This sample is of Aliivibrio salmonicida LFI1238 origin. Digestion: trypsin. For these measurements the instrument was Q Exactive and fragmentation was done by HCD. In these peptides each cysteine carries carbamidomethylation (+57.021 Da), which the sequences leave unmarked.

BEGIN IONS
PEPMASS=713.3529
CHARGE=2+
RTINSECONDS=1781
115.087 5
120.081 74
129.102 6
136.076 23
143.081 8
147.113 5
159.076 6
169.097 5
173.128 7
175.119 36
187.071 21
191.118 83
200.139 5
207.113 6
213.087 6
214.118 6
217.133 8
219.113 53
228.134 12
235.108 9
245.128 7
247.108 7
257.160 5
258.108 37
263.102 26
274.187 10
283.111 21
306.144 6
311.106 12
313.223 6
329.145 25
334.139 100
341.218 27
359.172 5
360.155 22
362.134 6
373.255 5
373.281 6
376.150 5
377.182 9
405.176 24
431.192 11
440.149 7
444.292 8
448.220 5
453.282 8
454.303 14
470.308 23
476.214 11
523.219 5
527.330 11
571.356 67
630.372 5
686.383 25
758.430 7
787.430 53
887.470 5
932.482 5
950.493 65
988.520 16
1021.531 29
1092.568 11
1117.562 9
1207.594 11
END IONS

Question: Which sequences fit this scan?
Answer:
1. AFDAAYTDTPVVR	0.99

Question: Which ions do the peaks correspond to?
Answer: 115.087 (internal AA-28), 120.081 (immonium F), 136.076 (immonium Y), 143.081 (internal AA), 159.076 (internal DA-28), 175.119 (y1), 187.071 (internal DA), 191.118 (a2), 207.113 (internal AY-28), 219.113 (b2), 235.108 (internal AY), 257.160 (y2-17), 258.108 (internal DAA), 263.102 (internal FD), 274.187 (y2), 306.144 (a3), 334.139 (b3), 373.255 (y3), 377.182 (a4), 405.176 (b4), 448.220 (a5), 453.282 (y4-17), 470.308 (y4), 476.214 (b5), 571.356 (y5), 686.383 (y6), 787.430 (y7), 932.482 (y8-18), 950.493 (y8), 1021.531 (y9), 1092.568 (y10), 1207.594 (y11)
Likely co-fragmented peptide: M[Oxidation]YETEQWAVVR/2 at m/z 714.33, with 311.106 (b2), 440.149 (b3), 444.292 (y4), 630.372 (y5), 758.430 (y6), 887.470 (y7), 988.520 (y8), 1117.562 (y9)